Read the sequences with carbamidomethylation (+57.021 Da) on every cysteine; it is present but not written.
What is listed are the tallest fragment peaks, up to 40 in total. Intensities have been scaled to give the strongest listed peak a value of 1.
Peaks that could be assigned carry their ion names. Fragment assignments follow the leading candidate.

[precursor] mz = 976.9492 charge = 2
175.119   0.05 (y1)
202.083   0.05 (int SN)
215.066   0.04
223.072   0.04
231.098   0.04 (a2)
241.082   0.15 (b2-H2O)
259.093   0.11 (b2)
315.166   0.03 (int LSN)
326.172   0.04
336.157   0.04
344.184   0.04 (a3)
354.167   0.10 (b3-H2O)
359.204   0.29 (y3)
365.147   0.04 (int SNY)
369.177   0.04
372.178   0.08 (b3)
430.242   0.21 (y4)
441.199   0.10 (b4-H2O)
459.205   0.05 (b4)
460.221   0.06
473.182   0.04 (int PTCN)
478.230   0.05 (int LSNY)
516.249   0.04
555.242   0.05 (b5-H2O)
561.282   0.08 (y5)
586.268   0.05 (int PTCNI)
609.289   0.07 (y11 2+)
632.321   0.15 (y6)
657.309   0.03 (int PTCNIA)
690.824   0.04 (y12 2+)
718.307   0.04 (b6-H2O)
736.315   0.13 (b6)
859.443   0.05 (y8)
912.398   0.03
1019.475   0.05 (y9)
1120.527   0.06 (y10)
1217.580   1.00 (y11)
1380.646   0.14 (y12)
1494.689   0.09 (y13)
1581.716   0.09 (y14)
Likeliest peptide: [Acetyl]-DTLSNYPTCNIAMAPSR
Estimated confidence: fair, 75%
Next best: n/a
Measured neutral mass: 1951.884 Da

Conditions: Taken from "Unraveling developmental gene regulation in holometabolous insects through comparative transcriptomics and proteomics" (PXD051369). The sample comes from Bombyx mori. The sample: material: whole animal; time: pupa, day 3 post-pupation; stage: pupa. Protease used: trypsin. These are HCD spectra acquired on Orbitrap Exploris 480.